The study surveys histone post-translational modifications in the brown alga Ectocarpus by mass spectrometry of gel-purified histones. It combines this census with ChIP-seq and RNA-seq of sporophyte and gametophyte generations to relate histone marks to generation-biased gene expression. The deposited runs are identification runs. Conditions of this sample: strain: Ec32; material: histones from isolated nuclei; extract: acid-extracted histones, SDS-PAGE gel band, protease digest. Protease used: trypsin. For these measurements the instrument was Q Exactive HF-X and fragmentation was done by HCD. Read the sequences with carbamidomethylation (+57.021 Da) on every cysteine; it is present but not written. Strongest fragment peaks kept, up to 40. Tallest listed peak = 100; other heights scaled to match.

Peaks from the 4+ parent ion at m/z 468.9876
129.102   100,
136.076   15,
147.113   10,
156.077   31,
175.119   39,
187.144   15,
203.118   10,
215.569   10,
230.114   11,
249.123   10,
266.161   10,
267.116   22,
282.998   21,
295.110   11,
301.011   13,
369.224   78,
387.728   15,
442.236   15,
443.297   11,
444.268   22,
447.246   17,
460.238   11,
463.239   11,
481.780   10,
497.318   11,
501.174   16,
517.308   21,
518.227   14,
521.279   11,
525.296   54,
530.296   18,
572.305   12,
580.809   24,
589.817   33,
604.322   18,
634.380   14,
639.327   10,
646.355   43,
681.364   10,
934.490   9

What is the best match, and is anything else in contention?
* M(ox)FEGTLESAKEHKPPR: 99%

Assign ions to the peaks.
{"y1 +R": 175.119, "y3 +PP": 369.224, "y4 +K": 497.318, "y5 +H": 634.380, "y8²⁺ +AKE": 481.780, "y9²⁺ +S": 525.296, "y10²⁺ +E": 589.817, "y11²⁺ +L": 646.355, "b2 +M(ox)F": 295.110, "y10-H2O²⁺": 580.809, "b5-CH4SO": 518.227, "a2": 267.116, "int HK": 266.161}

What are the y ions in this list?
y1, y3, y4, y5, y8, y9, y10 and y11.

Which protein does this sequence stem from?
protein disulfide-isomerase (Pdi5, D8LG24), residues 116 to 131.

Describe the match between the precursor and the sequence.
Calculated m/z: 468.9873; error: +0.7 ppm.

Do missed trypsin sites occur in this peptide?
1 found, after K10.